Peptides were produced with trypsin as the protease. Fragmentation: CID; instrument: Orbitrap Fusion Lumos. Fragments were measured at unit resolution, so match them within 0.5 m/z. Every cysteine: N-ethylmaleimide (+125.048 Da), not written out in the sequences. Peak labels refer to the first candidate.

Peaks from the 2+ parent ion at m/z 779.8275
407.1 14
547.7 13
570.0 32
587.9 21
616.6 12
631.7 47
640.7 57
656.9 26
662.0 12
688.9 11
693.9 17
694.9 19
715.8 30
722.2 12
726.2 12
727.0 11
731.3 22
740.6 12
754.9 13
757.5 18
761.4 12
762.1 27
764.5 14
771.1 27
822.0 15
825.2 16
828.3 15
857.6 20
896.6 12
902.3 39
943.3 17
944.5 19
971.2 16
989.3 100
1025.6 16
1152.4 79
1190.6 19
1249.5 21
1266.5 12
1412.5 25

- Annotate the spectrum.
  587.9 → y4
715.8 → y5 +Q
902.3 → y6 +W
989.3 → y7 +S
1152.4 → y8 +Y
640.7 → y9++ +Q
722.2 → y10++ +Y
407.1 → b3 +DYQ
570.0 → b4 +Y
656.9 → b5 +S
971.2 → b7 +WQ
1249.5 → b9 +DY
1412.5 → b10 +Y
631.7 → y9-H2O++
825.2 → b6-H2O
943.3 → a7

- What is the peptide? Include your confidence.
  DYQYSWQDYYK
Chance of being right: 99%
Alternatives: none

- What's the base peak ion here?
  The signal at m/z 989.3 is annotated y7: the last 7 residues (SWQDYYK), charge 1+.

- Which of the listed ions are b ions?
  b3, b4, b5, b7, b9 and b10.

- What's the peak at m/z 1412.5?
  The peak at m/z 1412.5 is the ion b10, which here means the first 10 residues (DYQYSWQDYY), charge 1+.

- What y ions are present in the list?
  y4, y5, y6, y7, y8, y9 and y10.